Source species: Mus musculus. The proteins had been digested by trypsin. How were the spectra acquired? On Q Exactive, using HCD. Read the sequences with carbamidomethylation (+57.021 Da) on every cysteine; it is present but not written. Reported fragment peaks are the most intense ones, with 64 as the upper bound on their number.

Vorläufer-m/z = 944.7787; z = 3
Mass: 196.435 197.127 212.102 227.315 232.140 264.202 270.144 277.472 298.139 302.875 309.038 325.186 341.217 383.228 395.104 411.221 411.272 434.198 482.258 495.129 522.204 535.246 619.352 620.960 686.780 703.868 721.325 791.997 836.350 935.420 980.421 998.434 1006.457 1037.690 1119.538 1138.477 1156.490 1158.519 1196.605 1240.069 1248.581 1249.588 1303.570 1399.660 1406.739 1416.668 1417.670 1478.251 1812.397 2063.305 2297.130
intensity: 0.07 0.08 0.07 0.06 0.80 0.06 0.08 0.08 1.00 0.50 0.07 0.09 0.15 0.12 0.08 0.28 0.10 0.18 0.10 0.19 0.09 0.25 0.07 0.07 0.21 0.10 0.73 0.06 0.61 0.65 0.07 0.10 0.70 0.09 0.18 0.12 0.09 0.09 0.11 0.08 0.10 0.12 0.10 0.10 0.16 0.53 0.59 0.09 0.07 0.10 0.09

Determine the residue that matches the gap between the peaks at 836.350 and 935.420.
Subtraction gives 99.070, which matches the residue mass of valine (V) (99.068).

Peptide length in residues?
25 amino acid residues.

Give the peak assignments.
y2 at 232.140 | y4 at 434.198 | y5 at 535.246 | y6 at 721.325 | y7 at 836.350 | y8 at 935.420 | y9 at 1006.457 | y10 at 1119.538 | y11 at 1248.581 | b8 at 998.434 | b10 at 1156.490 | b11 at 1303.570 | b8-H2O at 980.421 | p^2 at 1416.668 | int. PAE at 298.139 | int. LPAE at 411.221 | int. PAEIA at 482.258 | int. LTCM[Oxidation] at 522.204 | y11 iso1 at 1249.588

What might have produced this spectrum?
EFSLTCM[Oxidation]ITGFLPAEIAVDWTSN[Deamidated]GR
Confidence in the match: 98%
Not ruled out: none close

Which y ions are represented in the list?
y2, y4, y5, y6, y7, y8, y9, y10 and y11.

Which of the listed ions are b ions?
b8, b10 and b11.

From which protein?
Ig gamma-2A chain C region secreted form (P01864), residues 250 to 274; number of other genes with the same peptide: 4.